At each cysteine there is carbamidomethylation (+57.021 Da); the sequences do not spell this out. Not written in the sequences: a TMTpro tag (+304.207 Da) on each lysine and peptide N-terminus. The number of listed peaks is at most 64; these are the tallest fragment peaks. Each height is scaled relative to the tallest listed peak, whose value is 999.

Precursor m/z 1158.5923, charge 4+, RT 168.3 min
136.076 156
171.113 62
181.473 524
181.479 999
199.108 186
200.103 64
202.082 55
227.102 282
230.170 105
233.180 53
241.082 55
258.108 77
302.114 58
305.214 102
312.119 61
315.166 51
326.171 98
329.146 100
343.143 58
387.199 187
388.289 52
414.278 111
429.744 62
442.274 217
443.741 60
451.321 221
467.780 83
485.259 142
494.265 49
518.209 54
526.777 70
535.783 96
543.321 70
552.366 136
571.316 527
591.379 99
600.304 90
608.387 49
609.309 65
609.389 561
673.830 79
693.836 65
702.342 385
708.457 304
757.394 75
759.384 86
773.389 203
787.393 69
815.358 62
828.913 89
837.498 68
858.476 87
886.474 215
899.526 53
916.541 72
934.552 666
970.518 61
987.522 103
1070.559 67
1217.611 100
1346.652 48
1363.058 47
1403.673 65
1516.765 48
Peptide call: HEW(ox)ITTEEGIGTVGISNFAQEALGDVVYCSLPEVGTK [weak, 40%]
Measured neutral mass: 4630.340 Da
Peak assignments: y6 at 934.552, y3 at 609.389, b2 at 571.316, b9²⁺ at 702.342, y4 at 708.457, int PE at 227.102, y1 at 451.321, b1 at 442.274, b4 at 886.474, b3 at 773.389, b3²⁺ at 387.199, int PE-CO at 199.108, immonium Y at 136.076, b5-H2O²⁺ at 485.259, y2 at 552.366, a1 at 414.278, b5 at 987.522, intact tag at 305.214, b7 at 1217.611, int AQE at 329.146, y3-H2O at 591.379, int PEV at 326.171, b6-H2O²⁺ at 535.783, b7-H2O²⁺ at 600.304, b12-H2O²⁺ at 828.913, a4 at 858.476, y6²⁺ at 467.780, b8²⁺ at 673.830, int QE at 258.108, y6-H2O at 916.541, a2 at 543.321, b11²⁺ at 787.393, y5 at 837.498, b6-H2O at 1070.559, b9 at 1403.673, b7²⁺ at 609.309, int AQ at 200.103, int GI at 171.113, b4²⁺ at 443.741, int SN at 202.082, int ISN at 315.166, b5²⁺ at 494.265, b10 at 1516.765, b8 at 1346.652

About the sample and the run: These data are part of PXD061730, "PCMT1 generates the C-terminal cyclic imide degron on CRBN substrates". Species in the dataset: Homo sapiens and Mus musculus. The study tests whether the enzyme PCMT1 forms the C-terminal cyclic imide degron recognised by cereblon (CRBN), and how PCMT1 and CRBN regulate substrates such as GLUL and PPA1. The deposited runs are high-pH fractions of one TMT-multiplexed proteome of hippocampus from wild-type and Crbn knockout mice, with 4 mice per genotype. Conditions of this sample: run type: fraction series; material: hippocampus; tmt channels: wild type and Crbn knockout mice (4 each); fraction: 14. Proteins were proteolysed with trypsin. Fragmentation: HCD; instrument: Orbitrap Eclipse.